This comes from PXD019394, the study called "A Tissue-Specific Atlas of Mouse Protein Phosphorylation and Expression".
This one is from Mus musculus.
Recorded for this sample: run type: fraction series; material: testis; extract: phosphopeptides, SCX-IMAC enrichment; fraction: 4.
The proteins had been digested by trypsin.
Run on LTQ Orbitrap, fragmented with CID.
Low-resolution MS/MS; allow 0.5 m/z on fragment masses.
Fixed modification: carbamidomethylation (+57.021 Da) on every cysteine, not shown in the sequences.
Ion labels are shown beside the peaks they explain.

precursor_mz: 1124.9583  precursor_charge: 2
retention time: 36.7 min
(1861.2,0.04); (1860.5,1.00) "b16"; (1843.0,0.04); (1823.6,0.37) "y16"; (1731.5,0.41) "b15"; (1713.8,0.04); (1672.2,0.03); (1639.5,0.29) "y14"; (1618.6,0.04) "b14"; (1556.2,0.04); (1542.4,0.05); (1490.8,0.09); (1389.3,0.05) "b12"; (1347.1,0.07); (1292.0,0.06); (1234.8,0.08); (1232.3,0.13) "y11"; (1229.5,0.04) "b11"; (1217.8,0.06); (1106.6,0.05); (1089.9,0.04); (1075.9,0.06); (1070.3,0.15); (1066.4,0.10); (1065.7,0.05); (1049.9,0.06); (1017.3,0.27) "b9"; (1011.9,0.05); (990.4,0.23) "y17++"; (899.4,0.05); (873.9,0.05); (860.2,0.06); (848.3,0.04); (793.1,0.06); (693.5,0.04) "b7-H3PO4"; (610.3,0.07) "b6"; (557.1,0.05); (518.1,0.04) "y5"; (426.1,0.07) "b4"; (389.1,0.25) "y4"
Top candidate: [Gln->pyro-Glu]-QSARPST[Phospho]PEPDCTQLEPTGD, probability 90%; [Gln->pyro-Glu]-QSARPS[Phospho]TPEPDCTQLEPTGD, probability 10%
PTMs: cyclisation to pyroglutamate on the N-terminus and phosphorylation on T7; Formula: C88H138N25O40PS; Mass error: +1.3 ppm; Bonds covered: 9 of 19; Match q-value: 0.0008; From protein: TBC1 domain family member 1 (Tbc1d1, Q60949); Residues: 1236-1255; Organism: Mus musculus